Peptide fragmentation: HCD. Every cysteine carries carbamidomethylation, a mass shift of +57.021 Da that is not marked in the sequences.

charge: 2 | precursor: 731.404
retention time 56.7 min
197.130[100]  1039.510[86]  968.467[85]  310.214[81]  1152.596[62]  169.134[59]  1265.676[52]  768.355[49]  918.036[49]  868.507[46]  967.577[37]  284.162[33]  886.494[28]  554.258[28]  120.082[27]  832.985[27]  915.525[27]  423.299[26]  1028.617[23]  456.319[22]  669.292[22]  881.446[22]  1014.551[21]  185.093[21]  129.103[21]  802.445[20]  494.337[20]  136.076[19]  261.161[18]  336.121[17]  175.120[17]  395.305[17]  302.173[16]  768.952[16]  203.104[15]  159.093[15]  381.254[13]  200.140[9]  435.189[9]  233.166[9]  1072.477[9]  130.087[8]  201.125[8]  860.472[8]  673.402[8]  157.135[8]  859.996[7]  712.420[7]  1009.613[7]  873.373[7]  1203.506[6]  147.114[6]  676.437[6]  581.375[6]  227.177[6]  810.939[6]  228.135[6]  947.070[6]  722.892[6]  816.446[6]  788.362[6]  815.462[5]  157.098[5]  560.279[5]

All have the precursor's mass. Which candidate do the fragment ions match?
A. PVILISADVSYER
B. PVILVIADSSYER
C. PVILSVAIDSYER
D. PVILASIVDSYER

Option: D; peptide: PVILASIVDSYER. How many b and y ions does each candidate match? 9 for A, 8 for B, 9 for C and 14 for D.

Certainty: 99%
Identified fragments:
  136.076 imm(Y)
  169.134 a2
  175.120 y1
  197.130 b2
  201.125 internal-SI
  227.177 internal-IL
  310.214 b3
  395.305 a4
  423.299 b4
  494.337 b5
  554.258 y4
  581.375 b6
  669.292 y5
  676.437 b7-H2O
  722.892 precursor-NH3++
  768.355 y6
  881.446 y7
  968.467 y8
  1039.510 y9
  1152.596 y10
  1265.676 y11